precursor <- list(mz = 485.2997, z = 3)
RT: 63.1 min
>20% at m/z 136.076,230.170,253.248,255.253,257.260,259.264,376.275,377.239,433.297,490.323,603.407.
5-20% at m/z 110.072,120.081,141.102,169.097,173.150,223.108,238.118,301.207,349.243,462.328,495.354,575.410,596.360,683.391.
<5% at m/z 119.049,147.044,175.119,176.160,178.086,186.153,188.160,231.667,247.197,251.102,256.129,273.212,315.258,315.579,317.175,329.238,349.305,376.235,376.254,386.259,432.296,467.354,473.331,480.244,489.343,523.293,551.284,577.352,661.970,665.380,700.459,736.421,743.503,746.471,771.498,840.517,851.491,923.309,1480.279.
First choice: [TMT6plex]-FILPASYGK[TMT6plex]
P(correct): 99%
Not ruled out: none in contention
Mods: a TMT 6/10/11-plex tag on the N-terminus and a TMT 6/10/11-plex tag on K9; Chemical formula: C65[13C]8H114N12[15N]2O16; Precursor error: +1.8 ppm; Intensity explained: 66%; Cleavages seen: 8 of 8; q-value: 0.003; From protein: SOUL heme-binding family protein (KIW84_076631, A0A9D4VYD1); Taxon: Pisum sativum; Termini: one end was not made by the enzyme
Interpreted peaks:
120.08: Imm-F
136.08: Imm-Y
141.10: int. PA-CO
169.10: int. PA
223.11: int. SY-CO
230.17: intact tag
238.12: int. PAS-H2O
251.10: int. SY
256.13: int. PAS
349.24: a1
376.28: y1
377.24: b1
433.30: y2
462.33: a2
490.32: b2
575.41: a3
596.36: y3
603.41: b3
665.38: y4-H2O
683.39: y4
700.46: b4
736.42: y5-H2O
743.50: a5
771.50: b5
840.52: b6-H2O

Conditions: Species sampled: Lathyrus oleraceus subsp. oleraceus. Recorded for this sample: material: seed protein isolate. Cleavage enzyme: trypsin. Recorded on Q Exactive.